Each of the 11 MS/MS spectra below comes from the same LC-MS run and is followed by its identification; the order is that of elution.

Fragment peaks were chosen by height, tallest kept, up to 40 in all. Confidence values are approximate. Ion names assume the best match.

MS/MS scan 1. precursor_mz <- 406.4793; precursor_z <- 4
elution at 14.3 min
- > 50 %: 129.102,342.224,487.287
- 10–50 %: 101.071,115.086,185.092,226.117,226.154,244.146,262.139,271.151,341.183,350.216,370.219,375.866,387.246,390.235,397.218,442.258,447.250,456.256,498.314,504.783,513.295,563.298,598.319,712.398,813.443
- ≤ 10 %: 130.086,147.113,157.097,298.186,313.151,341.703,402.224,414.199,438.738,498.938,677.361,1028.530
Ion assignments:
y1 +K 147.113
y2 +D 262.139
y3 +K 390.235
y4 +P 487.287
y4^2 244.146
y6 +PQ 712.398
y7 +T 813.443
y9 +SQ 1028.530
y10^2 +P 563.298
y10^3 375.866
b2 +RN 271.151
b3 +V 370.219
b4 +K 498.314
b5^2 +P 298.186
b6^2 +S 341.703
b8^2 +QT 456.256
b9^2 +P 504.783
y1-H2O 129.102
y1-NH3 130.086
y5-NH3 598.319
b7-NH3^2 397.218
b8-H2O^2 447.250
a3 342.224
precursor-NH3^4 402.224
int(PS-CO) 157.097
int(PS) 185.092
int(PQ) 226.117
int(KP) 226.154
int(PSQ) 313.151
int(PKD) 341.183
int(PSQT) 414.199
Imm-Q 101.071
Likeliest peptide: RNVKPSQTPQPKDK
Confidence: firm
Not ruled out: nothing close
Molecular formula: C69H119N23O22 | Backbone bonds with an ion: 12 of 13

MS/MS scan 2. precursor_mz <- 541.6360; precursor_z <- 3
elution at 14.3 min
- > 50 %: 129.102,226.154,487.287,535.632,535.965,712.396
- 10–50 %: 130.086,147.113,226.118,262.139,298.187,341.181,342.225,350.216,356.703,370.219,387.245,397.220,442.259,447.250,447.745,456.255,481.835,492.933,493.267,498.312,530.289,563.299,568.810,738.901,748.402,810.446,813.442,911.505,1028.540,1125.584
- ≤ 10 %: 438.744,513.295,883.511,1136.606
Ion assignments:
y1 +K 147.113
y2 +D 262.139
y4 +PK 487.287
y6 +PQ 712.396
y6^2 356.703
y7 +T 813.442
y9 +SQ 1028.540
y10 +P 1125.584
y10^2 563.299
b3 +RNV 370.219
b4 +K 498.312
b5^2 +P 298.187
b8 +SQT 911.505
b8^2 456.255
b10 +PQ 1136.606
b10^2 568.810
b13^2 +PKD 738.901
y1-H2O 129.102
y1-NH3 130.086
b7-NH3^2 397.220
b8-H2O^2 447.250
b8-NH3^2 447.745
a3 342.225
a8 883.511
precursor-H2O^3 535.632
precursor-NH3^3 535.965
int(PQ) 226.118
int(KP) 226.154
int(PKD) 341.181
Likeliest peptide: RNVKPSQTPQPKDK
Confidence: firm
Not ruled out: nothing close
Molecular formula: C69H119N23O22 | Backbone bonds with an ion: 8 of 13

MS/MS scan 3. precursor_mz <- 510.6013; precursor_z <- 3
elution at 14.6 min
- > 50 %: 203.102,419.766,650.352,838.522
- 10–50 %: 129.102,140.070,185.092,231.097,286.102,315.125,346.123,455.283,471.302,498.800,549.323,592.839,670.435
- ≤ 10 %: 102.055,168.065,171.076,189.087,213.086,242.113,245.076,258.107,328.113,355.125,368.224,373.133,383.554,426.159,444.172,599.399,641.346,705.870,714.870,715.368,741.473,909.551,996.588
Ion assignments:
y4 471.302
y5 +K 599.399
y6 +A 670.435
y7 +A 741.473
y8 +P 838.522
y8^2 419.766
y9 +A 909.551
y9^2 455.283
y10 +S 996.588
y10^2 498.800
y11^2 +T 549.323
y12^2 +S 592.839
y13^2 +N(+0.98) 650.352
y14^2 +E 714.870
b2 +TE 231.097
b3 +N(+0.98) 346.123
y13-H2O^2 641.346
y14-H2O^2 705.870
b2-H2O 213.086
b3-H2O 328.113
a2 203.102
int(ST-H2O) 171.076
int(ST) 189.087
int(EN(+0.98)) 245.076
Imm-E 102.055
y14^2 13C 715.368
Likeliest peptide: TEN(+0.98)STSAPAAKPKRA
Confidence: firm
Not ruled out: nothing close
Molecular formula: C63H108N20O24 | Backbone bonds with an ion: 11 of 14 | From protein: Histone H1.0 (H1-0, P07305)

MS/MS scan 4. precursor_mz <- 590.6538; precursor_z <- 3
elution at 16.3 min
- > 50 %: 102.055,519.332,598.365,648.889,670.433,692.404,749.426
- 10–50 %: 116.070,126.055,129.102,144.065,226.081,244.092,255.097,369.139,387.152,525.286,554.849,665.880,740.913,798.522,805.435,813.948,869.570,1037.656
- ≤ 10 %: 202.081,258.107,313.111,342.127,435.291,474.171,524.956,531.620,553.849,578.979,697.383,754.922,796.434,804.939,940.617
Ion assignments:
y6 670.433
y7 +K 798.522
y8 +A 869.570
y10 +PA 1037.656
y10^2 519.332
y11^2 +A 554.849
y12^2 +S 598.365
y13^2 +T 648.889
y14^2 +S 692.404
y15^2 +N 749.426
y16^2 +E 813.948
b1 +(+42.01)-T 144.065
b3 +EN 387.152
y15-NH3^2 740.913
y16-H2O^2 804.939
y16-NH3^2 805.435
b2-H2O 255.097
b3-H2O 369.139
a1 116.070
int(NS) 202.081
int(EN-H2O) 226.081
int(EN) 244.092
Imm-E 102.055
Likeliest peptide: (+42.01)-TENSTSAPAAKPKRAKA
Confidence: firm
Not ruled out: nothing close
Molecular formula: C74H128N24O26 | Backbone bonds with an ion: 10 of 16 | From protein: Histone H1.0 (H1-0, P07305)

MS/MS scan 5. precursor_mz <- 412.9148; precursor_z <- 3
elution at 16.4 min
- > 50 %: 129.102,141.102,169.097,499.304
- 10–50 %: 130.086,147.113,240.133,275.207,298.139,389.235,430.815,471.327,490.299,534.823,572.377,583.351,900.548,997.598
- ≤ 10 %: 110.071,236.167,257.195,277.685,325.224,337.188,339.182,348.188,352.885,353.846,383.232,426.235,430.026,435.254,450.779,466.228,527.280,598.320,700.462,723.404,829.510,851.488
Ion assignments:
y1 +K 147.113
y2 +K 275.207
y4 +PV 471.327
y4^2 236.167
y5 +T 572.377
y6 +K 700.462
y7 +E 829.510
y8 +A 900.548
y8^2 450.779
y9 +P 997.598
y9^2 499.304
y10^2 +A 534.823
y11^2 +P 583.351
y11^3 389.235
b2 +AP 169.097
b3 +A 240.133
b4 +P 337.188
y1-H2O 129.102
y1-NH3 130.086
y2-H2O 257.195
y5-H2O^2 277.685
y9-H2O^2 490.299
a2 141.102
int(PAE) 298.139
int(PVK) 325.224
int(PAEK) 426.235
int(PAPAE) 466.228
int(PAEKT) 527.280
Likeliest peptide: APAPAEKTPVKK
Confidence: firm
Not ruled out: nothing close
Molecular formula: C56H97N15O16 | Backbone bonds with an ion: 10 of 11 | From protein: Histone H1.4 (H1-4, P10412)

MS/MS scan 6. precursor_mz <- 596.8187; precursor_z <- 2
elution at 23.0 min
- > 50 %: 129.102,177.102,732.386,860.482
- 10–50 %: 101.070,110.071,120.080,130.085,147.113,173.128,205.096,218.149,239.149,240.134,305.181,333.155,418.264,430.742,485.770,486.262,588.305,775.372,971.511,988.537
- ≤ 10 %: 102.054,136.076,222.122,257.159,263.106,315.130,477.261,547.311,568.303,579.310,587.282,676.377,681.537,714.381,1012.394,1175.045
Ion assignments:
y1 +K 147.113
y2 +A 218.149
y3 +S 305.181
y4 +I 418.264
y5 +E 547.311
y7 +GQ 732.386
y8 +K 860.482
y8^2 430.742
y9 +Q 988.537
y10^2 +F 568.303
b2 +GF 205.096
b3 +Q 333.155
b7 775.372
y1-H2O 129.102
y1-NH3 130.085
y7-H2O 714.381
y9-NH3 971.511
y9-H2O^2 485.770
y9-NH3^2 486.262
a2 177.102
precursor-NH3^2 588.305
int(QK) 257.159
int(GQE) 315.130
Imm-Q 101.070
Imm-E 102.054
Imm-F 120.080
Likeliest peptide: GFQKGQEISAK
Confidence: firm
Not ruled out: nothing close
Molecular formula: C52H85N15O17 | Backbone bonds with an ion: 9 of 10 | From protein: Starch-binding domain-containing protein 1 (STBD1, O95210)

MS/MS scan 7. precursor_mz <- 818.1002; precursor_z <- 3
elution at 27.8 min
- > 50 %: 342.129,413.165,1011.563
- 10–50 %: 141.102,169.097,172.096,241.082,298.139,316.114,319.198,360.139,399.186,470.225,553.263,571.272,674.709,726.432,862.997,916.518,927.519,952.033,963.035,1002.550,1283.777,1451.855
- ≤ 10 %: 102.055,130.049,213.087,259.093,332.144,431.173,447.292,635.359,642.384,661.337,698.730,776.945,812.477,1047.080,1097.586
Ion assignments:
y3 +KAT 319.198
y4 +K 447.292
y12 1283.777
y12^2 642.384
y14 +PA 1451.855
y14^2 726.432
y16^2 +AT 812.477
y17^2 +T 862.997
y18^2 +E 927.519
y19^2 +A 963.035
y20^2 +P 1011.563
y21^2 +A 1047.080
b1 +(+42.01)-S 130.049
b2 +E 259.093
b3 +T 360.139
b4 +A 431.173
y20-H2O^2 1002.550
b2-H2O 241.082
b3-H2O 342.129
b4-H2O 413.165
a1 102.055
a3 332.144
int(AP-CO) 141.102
int(AP) 169.097
int(PAE) 298.139
int(ETAP) 399.186
int(PAETA) 470.225
int(PAETAT) 571.272
Likeliest peptide: (+42.01)-SETAPAETATPAPVEKSPAKKKAT
Confidence: firm
Not ruled out: nothing close
Molecular formula: C106H178N28O38 | Backbone bonds with an ion: 12 of 23 | From protein: Histone H1.5 (H1-5, P16401)

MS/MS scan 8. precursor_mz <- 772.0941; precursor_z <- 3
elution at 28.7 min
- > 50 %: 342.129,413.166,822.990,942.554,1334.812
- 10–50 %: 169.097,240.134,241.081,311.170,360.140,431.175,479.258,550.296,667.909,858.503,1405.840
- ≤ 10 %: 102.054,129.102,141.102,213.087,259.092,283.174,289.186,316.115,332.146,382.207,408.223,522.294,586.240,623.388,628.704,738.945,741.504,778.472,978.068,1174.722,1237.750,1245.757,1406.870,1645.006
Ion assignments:
y3 +KAA 289.186
y12 1237.750
y13 +P 1334.812
y13^2 667.909
y14 +A 1405.840
y15^2 +A 738.945
y17^2 +PA 822.990
y18^2 +A 858.503
y20^2 +PA 942.554
y21^2 +A 978.068
b2 +(+42.01)-SE 259.092
b3 +T 360.140
b4 +A 431.175
b2-H2O 241.081
b3-H2O 342.129
b4-H2O 413.166
a1 102.054
a3 332.146
int(AP-CO) 141.102
int(AP) 169.097
int(APA) 240.134
int(APAA) 311.170
int(PAAPA) 408.223
int(PAAPAA) 479.258
Likeliest peptide: (+42.01)-SETAPAAPAAAPPAEKAPVKKKAA
Confidence: good
Not ruled out: nothing close
Molecular formula: C103H172N28O32 | Backbone bonds with an ion: 10 of 23 | From protein: Histone H1.2 (H1-2, P16403)

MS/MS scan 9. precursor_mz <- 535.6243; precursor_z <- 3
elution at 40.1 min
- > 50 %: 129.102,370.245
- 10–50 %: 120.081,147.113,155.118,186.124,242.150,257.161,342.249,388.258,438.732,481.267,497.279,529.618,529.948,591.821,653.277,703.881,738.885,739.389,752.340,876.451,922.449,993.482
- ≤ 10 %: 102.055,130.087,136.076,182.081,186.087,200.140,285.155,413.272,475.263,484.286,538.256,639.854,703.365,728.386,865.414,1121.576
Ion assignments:
y1 +K 147.113
y4 +DFE 538.256
y5 +D 653.277
y6 +V 752.340
y7 +L 865.414
y8 +G 922.449
y9 +A 993.482
y10 +K 1121.576
y13^2 +NVA 703.365
y14^2 +A 738.885
b2 +KA 200.140
b5 +NVA 484.286
b12^2 591.821
y1-H2O 129.102
y1-NH3 130.087
precursor-H2O^3 529.618
precursor-NH3^3 529.948
int(AGL) 242.150
int(KAG) 257.161
int(ANV) 285.155
int(VAKA) 370.245
Imm-E 102.055
Imm-F 120.081
y14^2 13C 739.389
Likeliest peptide: KANVAKAGLVDDFEK
Confidence: firm
Not ruled out: nothing close
Molecular formula: C71H117N19O23 | Backbone bonds with an ion: 11 of 14 | From protein: ATP synthase peripheral stalk subunit d, mitochondrial (ATP5PD, O75947)

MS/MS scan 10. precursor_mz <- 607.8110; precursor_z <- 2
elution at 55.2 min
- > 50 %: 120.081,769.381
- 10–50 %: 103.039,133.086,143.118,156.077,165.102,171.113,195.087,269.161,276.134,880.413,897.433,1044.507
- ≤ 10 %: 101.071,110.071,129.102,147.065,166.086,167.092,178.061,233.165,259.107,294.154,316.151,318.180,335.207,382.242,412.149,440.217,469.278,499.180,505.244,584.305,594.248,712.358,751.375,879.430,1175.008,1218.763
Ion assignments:
y1 +H 156.077
y2 +L 269.161
y3 +L 382.242
y4 +S 469.278
y5 +N(+0.98) 584.305
y6 +Q 712.358
y7 +G 769.381
y8 +Q 897.433
y9 +F 1044.507
b2 +GL 171.113
b3 +F 318.180
y7-H2O 751.375
y8-H2O 879.430
y8-NH3 880.413
y8-H2O^2 440.217
a2 143.118
int(FQ) 276.134
int(N(+0.98)SL) 316.151
Imm-Q 101.071
Imm-H 110.071
Imm-F 120.081
Likeliest peptide: GLFQGQN(+0.98)SLLH
Confidence: good
Not ruled out: nothing close
Molecular formula: C54H83N15O17 | Backbone bonds with an ion: 9 of 10 | From protein: Isochorismatase domain-containing protein 2 (ISOC2, Q96AB3)

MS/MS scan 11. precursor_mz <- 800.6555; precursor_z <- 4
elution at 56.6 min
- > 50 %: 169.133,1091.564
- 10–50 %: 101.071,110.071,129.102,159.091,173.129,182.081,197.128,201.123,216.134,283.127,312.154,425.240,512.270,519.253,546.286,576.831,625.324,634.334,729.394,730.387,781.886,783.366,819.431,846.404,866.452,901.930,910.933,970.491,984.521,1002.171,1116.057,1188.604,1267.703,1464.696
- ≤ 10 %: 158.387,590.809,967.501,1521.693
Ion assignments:
y1 +Y 182.081
y2 +T 283.127
y4 +HV 519.253
y6 +PL 729.394
y7 +H 866.452
y9 +PQ 1091.564
y9^2 546.286
y13^2 781.886
y14^2 +E 846.404
b2 +PV 197.128
b3 +D 312.154
b4 +L 425.240
b5 +S 512.270
b9 970.491
b12^2 +PLS 634.334
b15^2 +LQE 819.431
a2 169.133
int(LS-CO) 173.129
int(LS) 201.123
int(SK) 216.134
Imm-Q 101.071
Imm-H 110.071
Imm-W 159.091
Likeliest peptide: PVDLSKWSGPLSLQEVDEQPQHPLHVTY
Confidence: firm
Not ruled out: nothing close
Molecular formula: C145H219N37O45 | Backbone bonds with an ion: 14 of 27 | From protein: Phosphatidylethanolamine-binding protein 1 (PEBP1, P30086)

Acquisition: The sample originates from Homo sapiens. Ion dissociation was performed by HCD.